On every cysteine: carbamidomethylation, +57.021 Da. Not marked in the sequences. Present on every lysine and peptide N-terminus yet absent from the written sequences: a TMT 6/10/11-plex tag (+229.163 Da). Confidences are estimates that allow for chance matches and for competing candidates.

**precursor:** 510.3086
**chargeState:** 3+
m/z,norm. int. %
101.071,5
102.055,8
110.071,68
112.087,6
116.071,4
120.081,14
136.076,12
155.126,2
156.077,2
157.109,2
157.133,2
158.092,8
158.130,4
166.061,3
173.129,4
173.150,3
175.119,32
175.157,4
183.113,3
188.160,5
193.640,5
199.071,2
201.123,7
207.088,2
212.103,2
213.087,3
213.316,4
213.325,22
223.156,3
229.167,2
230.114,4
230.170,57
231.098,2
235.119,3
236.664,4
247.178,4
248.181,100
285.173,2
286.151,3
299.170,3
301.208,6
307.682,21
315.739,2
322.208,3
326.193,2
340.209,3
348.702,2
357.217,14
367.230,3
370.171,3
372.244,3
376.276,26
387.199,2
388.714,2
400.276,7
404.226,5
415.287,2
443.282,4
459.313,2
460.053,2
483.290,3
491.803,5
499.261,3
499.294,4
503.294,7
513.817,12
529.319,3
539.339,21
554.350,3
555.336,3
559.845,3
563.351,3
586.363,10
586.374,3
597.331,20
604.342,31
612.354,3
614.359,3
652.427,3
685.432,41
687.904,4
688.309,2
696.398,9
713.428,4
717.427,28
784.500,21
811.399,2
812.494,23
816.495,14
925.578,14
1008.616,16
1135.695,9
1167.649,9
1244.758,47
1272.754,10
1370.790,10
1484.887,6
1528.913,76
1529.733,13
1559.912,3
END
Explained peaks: 175.119 y1 +R; 404.226 y3 +TQ; 503.294 y4 +V; 604.342 y5 +T; 717.427 y6 +I; 816.495 y7 +V; 193.640 b1++ +R; 614.359 b3 +NN; 307.682 b3++; 713.428 b4 +V; 357.217 b4++; 812.494 b5 +V; 925.578 b6 +I; 513.817 b7++ +T; 563.351 b8++ +V; 157.109 y1-H2O; 158.092 y1-NH3; 286.151 y2-NH3; 387.199 y3-NH3; 483.290 b2-NH3; 597.331 b3-NH3; 299.170 b3-NH3++; 696.398 b4-NH3; 348.702 b4-NH3++; 1008.616 b7-H2O; 554.350 b8-H2O++; 586.363 a3; 685.432 a4; 784.500 a5; 1528.913 prec; 101.071 imm(Q); 112.087 imm(R-NH3); 230.170 whole tag
Candidate: RNNVVITVTQR
Confidence: 99%
Next best: none close
Modifications: only the fixed ones
Matched intensity: 48%
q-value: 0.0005
Protein match: CD109 antigen (CD109, Q6YHK3)
Precursor neutral mass: 1527.904 Da
Order not fixed by the main ion series: T9-Q10

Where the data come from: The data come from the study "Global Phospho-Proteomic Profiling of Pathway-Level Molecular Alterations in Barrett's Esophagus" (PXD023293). The sample was prepared from Homo sapiens. Experimental condition: material: esophageal biopsy; multiplexed: Barrett's esophagus, paired adjacent normal and non-Barrett's control biopsies. Enzyme: trypsin. Instrument: Q Exactive HF-X. The peak lists were processed by MaxQuant, which moves fragments of known charge to their 1+ m/z.